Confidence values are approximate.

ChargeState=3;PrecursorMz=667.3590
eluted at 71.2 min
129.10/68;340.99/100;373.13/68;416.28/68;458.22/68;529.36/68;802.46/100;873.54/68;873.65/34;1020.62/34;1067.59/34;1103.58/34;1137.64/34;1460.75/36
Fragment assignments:
| m/z | ion |
|---|---|
| 416.28 | y(4) |
| 529.36 | y(5) |
| 802.46 | y(7) |
| 873.54 | y(8) |
| 1103.58 | y(10) |
| 1460.75 | y(13) |
| 373.13 | int(QED) |
Ranking: {"AGGILQEDITEAC[+57.0215]LILGVK": 0.90}
Modified residues: carbamidomethylation on C13
Elemental formula: C87H150N22O29S
Monoisotopic mass: 1999.0660 Da
Explained intensity: 54%
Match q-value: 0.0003
Precursor neutral mass: 1999.055 Da
Residues whose order the peaks leave open: A1-Q6, E7-I9, T10-E11, C13-L14, L16-K19

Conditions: Proteins were subjected to digestion with trypsin.